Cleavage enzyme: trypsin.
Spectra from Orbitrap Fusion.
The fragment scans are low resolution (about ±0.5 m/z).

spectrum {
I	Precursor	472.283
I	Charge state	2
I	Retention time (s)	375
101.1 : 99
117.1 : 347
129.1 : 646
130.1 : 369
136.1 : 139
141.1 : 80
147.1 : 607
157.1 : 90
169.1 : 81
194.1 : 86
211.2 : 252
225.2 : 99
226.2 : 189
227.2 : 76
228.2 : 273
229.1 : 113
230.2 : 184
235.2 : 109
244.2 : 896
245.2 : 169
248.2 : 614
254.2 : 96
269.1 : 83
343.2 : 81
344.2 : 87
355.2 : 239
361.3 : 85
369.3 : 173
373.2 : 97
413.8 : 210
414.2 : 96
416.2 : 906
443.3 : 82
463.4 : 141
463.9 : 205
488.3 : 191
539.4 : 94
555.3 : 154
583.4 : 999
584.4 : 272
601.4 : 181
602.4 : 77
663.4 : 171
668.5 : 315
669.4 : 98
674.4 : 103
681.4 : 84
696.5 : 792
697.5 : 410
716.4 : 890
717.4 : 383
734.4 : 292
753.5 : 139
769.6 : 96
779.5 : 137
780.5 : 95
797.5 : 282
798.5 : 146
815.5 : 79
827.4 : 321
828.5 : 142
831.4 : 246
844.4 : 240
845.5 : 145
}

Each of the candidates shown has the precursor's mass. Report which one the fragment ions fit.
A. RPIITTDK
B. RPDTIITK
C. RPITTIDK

B

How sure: 0.99
Assignments: 129.1 is a1; 147.1 is y1; 226.2 is a2; 230.2 is y2-H2O; 248.2 is y2; 254.2 is b2; 361.3 is y3; 369.3 is b3; 463.4 is precursor-H2O^2+; 583.4 is b5; 584.4 is b5 13C; 696.5 is b6; 697.5 is b6 13C; 779.5 is b7-H2O; 797.5 is b7; 798.5 is b7 13C